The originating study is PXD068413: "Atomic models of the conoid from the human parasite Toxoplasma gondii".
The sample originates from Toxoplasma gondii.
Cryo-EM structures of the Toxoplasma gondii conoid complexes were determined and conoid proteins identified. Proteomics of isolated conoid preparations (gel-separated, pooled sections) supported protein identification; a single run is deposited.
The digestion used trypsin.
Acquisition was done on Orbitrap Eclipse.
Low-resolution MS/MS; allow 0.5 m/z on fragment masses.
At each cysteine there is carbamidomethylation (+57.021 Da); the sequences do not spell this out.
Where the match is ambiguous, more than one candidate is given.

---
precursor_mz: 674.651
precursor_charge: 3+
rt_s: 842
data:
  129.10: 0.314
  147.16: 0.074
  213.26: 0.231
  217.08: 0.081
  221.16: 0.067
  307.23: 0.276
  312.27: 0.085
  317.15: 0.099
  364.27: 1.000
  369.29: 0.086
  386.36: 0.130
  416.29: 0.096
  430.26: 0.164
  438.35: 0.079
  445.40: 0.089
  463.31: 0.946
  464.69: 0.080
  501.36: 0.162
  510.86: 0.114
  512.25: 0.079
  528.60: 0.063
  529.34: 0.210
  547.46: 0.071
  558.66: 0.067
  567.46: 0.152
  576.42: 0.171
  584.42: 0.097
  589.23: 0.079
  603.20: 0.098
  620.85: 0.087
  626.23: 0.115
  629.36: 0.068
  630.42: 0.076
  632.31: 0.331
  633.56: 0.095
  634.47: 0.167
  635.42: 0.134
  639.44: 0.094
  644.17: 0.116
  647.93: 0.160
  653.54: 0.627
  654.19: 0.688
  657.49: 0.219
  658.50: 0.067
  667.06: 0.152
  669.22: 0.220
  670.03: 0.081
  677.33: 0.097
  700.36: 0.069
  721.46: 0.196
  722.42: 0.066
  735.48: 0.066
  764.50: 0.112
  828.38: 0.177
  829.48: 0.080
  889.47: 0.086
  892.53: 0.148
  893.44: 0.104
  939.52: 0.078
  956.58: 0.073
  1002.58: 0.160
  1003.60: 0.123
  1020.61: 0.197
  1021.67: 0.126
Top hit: ERQM[+15.9949]QEALKQEEM[+15.9949]SPR (prob. 90%)
Molecular formula: C80H136N26O31S2; Species: Toxoplasma gondii; Precursor neutral mass: 2020.931 Da; Residues the ladder does not order: E1-E6, E12-R16
Matched peaks: 386.36 [a(3)]; 445.40 [b(7)(2+) or y(11)(3+)]; 463.31 [b(11)(3+)]; 510.86 [y(8)(2+)]; 567.46 [y(9)(2+)]; 603.20 [y(10)(2+)]; 764.50 [y(6)]; 889.47 [b(7)]; 892.53 [y(7)]; 893.44 [y(7) M+1]; 1002.58 [b(8)]; 1003.60 [b(8) M+1]; 1020.61 [y(8)]; 1021.67 [y(8) M+1]